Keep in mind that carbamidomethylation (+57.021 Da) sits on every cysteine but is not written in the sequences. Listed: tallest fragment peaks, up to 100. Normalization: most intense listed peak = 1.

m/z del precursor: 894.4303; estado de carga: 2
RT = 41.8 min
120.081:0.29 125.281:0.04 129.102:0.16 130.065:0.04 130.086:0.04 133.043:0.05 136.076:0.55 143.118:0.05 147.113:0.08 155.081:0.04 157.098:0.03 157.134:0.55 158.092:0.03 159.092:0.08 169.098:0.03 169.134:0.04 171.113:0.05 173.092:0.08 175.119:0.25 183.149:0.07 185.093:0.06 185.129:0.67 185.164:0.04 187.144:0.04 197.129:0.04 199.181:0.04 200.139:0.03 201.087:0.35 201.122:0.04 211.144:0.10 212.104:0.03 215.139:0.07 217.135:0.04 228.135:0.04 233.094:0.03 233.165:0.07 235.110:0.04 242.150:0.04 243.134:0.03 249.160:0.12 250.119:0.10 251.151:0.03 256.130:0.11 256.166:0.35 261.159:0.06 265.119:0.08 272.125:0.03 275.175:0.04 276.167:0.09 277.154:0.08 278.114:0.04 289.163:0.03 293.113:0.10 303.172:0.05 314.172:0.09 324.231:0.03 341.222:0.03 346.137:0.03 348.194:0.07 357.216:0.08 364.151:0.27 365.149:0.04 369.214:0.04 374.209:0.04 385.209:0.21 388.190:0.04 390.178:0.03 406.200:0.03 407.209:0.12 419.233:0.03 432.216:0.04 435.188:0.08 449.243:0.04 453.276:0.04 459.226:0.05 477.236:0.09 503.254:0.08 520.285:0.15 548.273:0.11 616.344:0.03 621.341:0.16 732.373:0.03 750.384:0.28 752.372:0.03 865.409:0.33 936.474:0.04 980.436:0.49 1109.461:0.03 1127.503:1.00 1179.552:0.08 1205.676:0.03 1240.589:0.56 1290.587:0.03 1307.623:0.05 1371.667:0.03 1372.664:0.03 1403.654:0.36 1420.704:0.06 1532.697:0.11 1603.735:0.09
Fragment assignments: 175.119 is y1 +R, 276.167 is y2 +T, 407.209 is y3 +M, 621.341 is y5 +TL, 750.384 is y6 +E, 865.409 is y7 +D, 980.436 is y8 +D, 1127.503 is y9 +F, 1240.589 is y10 +L, 1403.654 is y11 +Y, 1532.697 is y12 +E, 1603.735 is y13 +A, 185.129 is b2 +AL, 256.166 is b3 +A, 385.209 is b4 +E, 548.273 is b5 +Y, 158.092 is y1-NH3, 390.178 is y3-NH3, 732.373 is y6-H2O, 157.134 is a2, 357.216 is a4, 173.092 is internal AE-CO, 187.144 is internal TL-CO, 197.129 is internal TL-H2O, 201.087 is internal AE, 215.139 is internal TL, 233.094 is internal MT, 233.165 is internal LF-CO, 249.160 is internal YL-CO, 261.159 is internal LF, 265.119 is internal EY-CO, 277.154 is internal YL, 293.113 is internal EY, 314.172 is internal LAE, 364.151 is internal AEY, 388.190 is internal EYL-H2O, 406.200 is internal EYL, 477.236 is internal LAEY, 120.081 is imm F, 136.076 is imm Y
First choice: ALAEYLFDDETLMTR
Est. probability: 99%
Modified residues: none | Elemental formula: C79H122N18O27S | Matched intensity: 73% | Order not fixed by the main ion series: A1-L2, T11-L12

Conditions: Protease: trypsin. For these measurements the instrument was Q Exactive HF and fragmentation was done by HCD.